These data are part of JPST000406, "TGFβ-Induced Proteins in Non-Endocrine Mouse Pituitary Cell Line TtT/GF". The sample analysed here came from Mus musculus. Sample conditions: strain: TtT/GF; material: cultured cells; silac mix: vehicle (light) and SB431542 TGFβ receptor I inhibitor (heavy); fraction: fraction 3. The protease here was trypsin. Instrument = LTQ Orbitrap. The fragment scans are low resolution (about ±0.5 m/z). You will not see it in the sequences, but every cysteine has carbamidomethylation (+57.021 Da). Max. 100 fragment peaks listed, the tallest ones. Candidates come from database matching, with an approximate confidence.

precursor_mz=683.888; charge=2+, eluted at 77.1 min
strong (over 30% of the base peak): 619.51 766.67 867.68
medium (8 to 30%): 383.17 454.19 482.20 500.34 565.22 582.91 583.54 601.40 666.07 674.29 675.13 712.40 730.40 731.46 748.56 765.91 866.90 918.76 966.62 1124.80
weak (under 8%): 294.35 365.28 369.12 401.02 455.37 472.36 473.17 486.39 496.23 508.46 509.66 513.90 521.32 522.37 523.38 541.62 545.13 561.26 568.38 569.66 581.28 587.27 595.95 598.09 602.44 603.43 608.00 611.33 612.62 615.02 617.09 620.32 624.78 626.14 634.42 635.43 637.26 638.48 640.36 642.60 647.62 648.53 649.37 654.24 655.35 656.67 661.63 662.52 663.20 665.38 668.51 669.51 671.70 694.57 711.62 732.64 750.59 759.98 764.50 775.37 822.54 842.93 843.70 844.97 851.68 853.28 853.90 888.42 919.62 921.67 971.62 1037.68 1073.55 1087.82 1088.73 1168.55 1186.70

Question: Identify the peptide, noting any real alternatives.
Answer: ELSAVTFPDIIR(+6)
Certainty: firm

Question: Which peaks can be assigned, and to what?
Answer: 867.68: y7+ | 619.51: y5+ | 766.67: y6+ | 601.40: b6+ | 730.40: b7-H2O+ | 966.62: y8+ | 500.34: b5+ | 482.20: b5-H2O+ | 748.56: b7+ | 583.54: b6-H2O+ | 1124.80: y10+ | 383.17: b4-H2O+ | 731.46: b7-H2O+ M+1 | 1037.68: y9+ | 294.35: y2+ | 472.36: a5+ | 1073.55: b10+ | 522.37: y4+ | 620.32: y5+ M+1 | 1186.70: b11+

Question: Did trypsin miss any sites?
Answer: Zero missed sites.